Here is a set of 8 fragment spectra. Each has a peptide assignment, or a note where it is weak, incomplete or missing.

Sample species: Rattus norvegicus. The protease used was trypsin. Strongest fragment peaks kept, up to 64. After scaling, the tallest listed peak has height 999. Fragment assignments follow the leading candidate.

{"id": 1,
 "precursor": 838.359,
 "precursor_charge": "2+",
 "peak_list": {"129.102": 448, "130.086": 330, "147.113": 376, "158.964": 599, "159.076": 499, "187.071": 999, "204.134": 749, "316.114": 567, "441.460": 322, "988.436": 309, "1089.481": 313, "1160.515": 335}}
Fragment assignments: 129.10 y1-H2O, 130.09 y1-NH3, 147.11 y1, 159.08 a2, 187.07 b2, 204.13 y2, 316.11 b3, 988.44 y9, 1089.48 y10, 1160.52 y11
Sequence: DAEEAATGEC[Carbamidomethyl]TTTLGK and a sodium ion in place of a proton (+21.982 Da), position not fixed by the fragments
Probability correct: 40%
Runners-up: -
Precursor neutral mass: 1674.703 Da

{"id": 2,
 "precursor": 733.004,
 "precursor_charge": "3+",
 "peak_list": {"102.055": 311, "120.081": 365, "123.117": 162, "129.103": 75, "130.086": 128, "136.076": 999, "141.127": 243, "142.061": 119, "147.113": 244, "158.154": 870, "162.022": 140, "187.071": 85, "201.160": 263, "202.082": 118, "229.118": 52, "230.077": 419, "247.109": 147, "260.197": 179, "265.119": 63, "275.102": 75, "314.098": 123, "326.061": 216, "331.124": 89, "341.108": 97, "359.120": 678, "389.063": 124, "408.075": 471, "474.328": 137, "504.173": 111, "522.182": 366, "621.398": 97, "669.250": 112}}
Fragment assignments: 102.06 immonium E, 120.08 immonium F, 129.10 y1-H2O, 130.09 y1-NH3, 136.08 immonium Y, 147.11 y1, 187.07 internal GE, 202.08 a2, 229.12 internal VE, 230.08 b2, 260.20 y2, 331.12 a3, 341.11 b3-H2O, 359.12 b3, 474.33 y4, 504.17 b4-H2O, 522.18 b4, 621.40 y5, 669.25 b5
Sequence: [Carbamidomethyl]-DGEYFVEYDGENTFTILK
Probability correct: 35%
Runners-up: -
Precursor neutral mass: 2195.990 Da

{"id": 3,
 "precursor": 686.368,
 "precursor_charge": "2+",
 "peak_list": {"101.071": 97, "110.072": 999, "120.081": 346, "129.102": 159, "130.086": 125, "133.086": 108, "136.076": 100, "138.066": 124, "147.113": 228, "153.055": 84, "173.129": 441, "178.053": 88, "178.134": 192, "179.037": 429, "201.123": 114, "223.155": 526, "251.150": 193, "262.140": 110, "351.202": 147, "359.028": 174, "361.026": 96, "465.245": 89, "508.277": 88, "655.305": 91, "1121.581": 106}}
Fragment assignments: 110.07 immonium H, 120.08 immonium F, 129.10 y1-H2O, 130.09 y1-NH3, 147.11 y1, 173.13 internal SL-CO, 201.12 internal SL, 223.16 a2, 251.15 b2, 351.20 y3, 465.25 b4, 1121.58 y10
Sequence: HIDVLENSLGFK
Probability correct: 85%
Runners-up: -
Intensity explained: 66%
Precursor neutral mass: 1370.721 Da

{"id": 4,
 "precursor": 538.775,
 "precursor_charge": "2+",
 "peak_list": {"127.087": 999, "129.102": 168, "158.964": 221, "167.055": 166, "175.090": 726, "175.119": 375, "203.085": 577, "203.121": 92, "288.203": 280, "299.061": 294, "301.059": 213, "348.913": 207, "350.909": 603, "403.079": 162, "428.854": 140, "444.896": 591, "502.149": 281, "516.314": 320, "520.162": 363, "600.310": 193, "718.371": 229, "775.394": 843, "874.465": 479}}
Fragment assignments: 175.09 a2, 175.12 y1, 203.09 b2, 288.20 y2, 516.31 y4, 718.37 y6, 775.39 y7, 874.47 y8
Sequence: AMVGSDVELR
Probability correct: 99%
Runners-up: -
Intensity explained: 45%
Precursor neutral mass: 1075.535 Da

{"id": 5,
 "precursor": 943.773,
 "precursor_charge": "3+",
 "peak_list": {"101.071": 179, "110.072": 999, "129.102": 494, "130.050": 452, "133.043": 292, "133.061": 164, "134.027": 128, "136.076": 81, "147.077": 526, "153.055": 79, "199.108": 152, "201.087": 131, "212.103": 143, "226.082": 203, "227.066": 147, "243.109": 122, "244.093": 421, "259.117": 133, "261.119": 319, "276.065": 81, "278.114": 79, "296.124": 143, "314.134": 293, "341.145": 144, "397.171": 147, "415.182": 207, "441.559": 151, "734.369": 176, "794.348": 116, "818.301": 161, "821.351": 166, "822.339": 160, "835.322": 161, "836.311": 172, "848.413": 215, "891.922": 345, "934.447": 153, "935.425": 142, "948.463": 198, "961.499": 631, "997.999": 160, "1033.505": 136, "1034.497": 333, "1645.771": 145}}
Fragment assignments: 101.07 immonium Q, 110.07 immonium H, 130.05 y1-NH3, 133.04 immonium C(cam), 136.08 immonium Y, 147.08 y1, 199.11 internal PT, 201.09 internal AE, 212.10 internal PN, 243.11 y2-H2O, 244.09 y2-NH3, 261.12 y2, 278.11 internal YN, 296.12 internal PTD-H2O, 314.13 internal PTD, 341.15 internal PNE, 415.18 internal PTDT, 734.37 b6, 818.30 y7-NH3, 835.32 y7, 848.41 b7, 891.92 b15^2+, 948.46 b16^2+, 961.50 b8, 998.00 b17^2+, 1645.77 b14
Sequence: KLAEEYNIPNENTQ[Deamidated]HLVPTDTC[Carbamidomethyl]NQ
Probability correct: 35%
Runners-up: KLAEEYNIPNEN[Deamidated]TQHLVPTDTC[Carbamidomethyl]NQ (confidence 30%); KLAEEYNIPN[Deamidated]ENTQHLVPTDTC[Carbamidomethyl]NQ (confidence 20%)
The peaks do not settle the modification site.
Precursor neutral mass: 2828.297 Da

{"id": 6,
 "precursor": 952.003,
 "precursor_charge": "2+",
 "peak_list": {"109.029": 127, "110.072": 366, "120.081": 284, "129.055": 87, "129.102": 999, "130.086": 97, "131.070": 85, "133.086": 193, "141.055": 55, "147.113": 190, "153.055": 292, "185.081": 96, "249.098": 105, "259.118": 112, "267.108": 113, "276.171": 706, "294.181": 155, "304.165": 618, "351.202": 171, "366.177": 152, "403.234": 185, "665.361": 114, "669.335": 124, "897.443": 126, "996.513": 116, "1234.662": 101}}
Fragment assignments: 110.07 immonium H, 120.08 immonium F, 129.10 a1, 130.09 y1-NH3, 147.11 y1, 249.10 internal EH-H2O, 267.11 internal EH, 276.17 a2, 294.18 y2, 304.17 b2, 351.20 y3, 366.18 internal VEH, 403.23 b3, 665.36 y6, 669.34 b5, 897.44 b7, 996.51 b8, 1234.66 y11
Sequence: [Carbamidomethyl]-VFVEHIDVLENSLGFK
Probability correct: 70%
Runners-up: -
Precursor neutral mass: 1901.991 Da

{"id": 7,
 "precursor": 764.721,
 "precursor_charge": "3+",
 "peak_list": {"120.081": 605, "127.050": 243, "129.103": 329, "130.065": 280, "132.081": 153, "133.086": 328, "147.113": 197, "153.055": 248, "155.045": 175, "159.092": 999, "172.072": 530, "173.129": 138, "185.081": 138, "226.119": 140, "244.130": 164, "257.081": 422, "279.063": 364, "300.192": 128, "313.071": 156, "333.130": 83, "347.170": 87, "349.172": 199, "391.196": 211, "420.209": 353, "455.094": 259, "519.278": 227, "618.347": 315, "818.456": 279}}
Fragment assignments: 120.08 immonium F, 129.10 y1-H2O, 147.11 y1, 155.05 b2-NH3, 159.09 immonium W, 172.07 b2, 244.13 y2-H2O, 300.19 internal SIV, 349.17 y3, 420.21 y4, 519.28 y5, 618.35 y6, 818.46 y8
Sequence: GNLDVDKLNGDWFSIVVASDK
Probability correct: 85%
Runners-up: -
Intensity explained: 58%
Precursor neutral mass: 2291.141 Da

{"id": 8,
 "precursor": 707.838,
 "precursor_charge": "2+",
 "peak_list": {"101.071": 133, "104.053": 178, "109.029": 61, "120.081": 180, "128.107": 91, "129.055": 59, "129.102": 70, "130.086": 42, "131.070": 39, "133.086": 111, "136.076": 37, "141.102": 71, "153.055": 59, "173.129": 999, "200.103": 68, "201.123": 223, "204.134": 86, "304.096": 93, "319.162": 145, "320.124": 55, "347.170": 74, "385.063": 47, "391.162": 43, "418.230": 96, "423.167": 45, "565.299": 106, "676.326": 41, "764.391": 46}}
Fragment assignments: 101.07 immonium Q, 104.05 immonium M, 120.08 immonium F, 129.10 y1-H2O, 130.09 y1-NH3, 173.13 a2, 200.10 internal AQ, 201.12 b2, 304.10 internal MGD, 319.16 y2, 320.12 internal GDF, 347.17 internal FAQ, 391.16 internal GDFA, 418.23 y3, 565.30 y4, 676.33 y5-NH3, 764.39 y6
Sequence: TVMGDFAQFVD[Carbamidomethyl]K
Probability correct: 40%
Runners-up: -
Precursor neutral mass: 1413.661 Da